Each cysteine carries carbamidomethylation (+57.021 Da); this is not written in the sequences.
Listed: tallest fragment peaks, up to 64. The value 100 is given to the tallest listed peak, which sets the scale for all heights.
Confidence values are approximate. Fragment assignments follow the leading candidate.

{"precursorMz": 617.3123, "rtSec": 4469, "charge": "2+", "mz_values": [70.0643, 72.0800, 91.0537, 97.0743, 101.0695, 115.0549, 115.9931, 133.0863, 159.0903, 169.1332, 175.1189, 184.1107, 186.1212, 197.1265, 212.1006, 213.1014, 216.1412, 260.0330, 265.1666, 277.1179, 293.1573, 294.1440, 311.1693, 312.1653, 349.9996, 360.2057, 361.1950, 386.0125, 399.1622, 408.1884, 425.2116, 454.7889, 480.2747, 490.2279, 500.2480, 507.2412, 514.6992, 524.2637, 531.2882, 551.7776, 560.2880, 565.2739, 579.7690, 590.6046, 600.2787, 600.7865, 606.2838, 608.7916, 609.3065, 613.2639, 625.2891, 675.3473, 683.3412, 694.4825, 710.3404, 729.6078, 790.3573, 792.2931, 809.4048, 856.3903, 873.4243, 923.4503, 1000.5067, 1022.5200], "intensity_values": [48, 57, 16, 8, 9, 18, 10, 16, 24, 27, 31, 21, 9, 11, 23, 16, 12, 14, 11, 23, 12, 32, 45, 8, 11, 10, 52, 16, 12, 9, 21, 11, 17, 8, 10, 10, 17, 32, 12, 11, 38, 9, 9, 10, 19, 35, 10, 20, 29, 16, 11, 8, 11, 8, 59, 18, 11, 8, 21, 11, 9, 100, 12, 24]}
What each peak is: 923.4503 = y6, 710.3404 = y4, 72.0800 = imm V, 361.1950 = y2, 70.0643 = imm P, 311.1693 = b3, 560.2880 = y8++, 294.1440 = b3-NH3, 524.2637 = y3, 175.1189 = y1, 169.1332 = int PV-CO, 1022.5200 = y7, 159.0903 = imm W, 212.1006 = b2, 184.1107 = a2, 809.4048 = y5, 425.2116 = b4, 608.7916 = prec-NH3++, 293.1573 = b3-H2O, 856.3903 = b7-NH3, 551.7776 = y8-NH3++, 197.1265 = int PV, 507.2412 = y3-NH3, 408.1884 = b4-NH3, 873.4243 = b7
First choice: NPVNVWYWR
How sure: secure
Share of listed intensity explained: 59%; Cleavages seen: 8 of 8; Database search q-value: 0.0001; From protein: Putative respiratory nitrate reductase heme subunit ORF7 (HFX_5102, I3R9M7); Residues: 143-151; Protein's organism: Haloferax mediterranei; Residues the ladder does not order: none

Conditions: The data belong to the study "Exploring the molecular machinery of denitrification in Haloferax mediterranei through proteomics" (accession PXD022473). Derived from Haloferax mediterranei ATCC 33500. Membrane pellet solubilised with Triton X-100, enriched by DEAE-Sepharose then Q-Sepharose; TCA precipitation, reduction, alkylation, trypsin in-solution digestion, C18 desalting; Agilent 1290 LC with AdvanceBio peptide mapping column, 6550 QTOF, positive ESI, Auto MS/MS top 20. The sample: strain: R-4 (ATCC 33500); material: membrane fraction (detergent micelles); genotype: wild type; treatment: anaerobic with 50 mM nitrate (denitrifying); time: 6 days anaerobic incubation; medium: 20% salt water with 0.5% yeast extract; extract: Triton X-100 solubilised membrane proteins; method: reversed-phase peptide LC, positive ESI QTOF, Auto MS/MS. Proteins were proteolysed with trypsin. Fragmented using CID.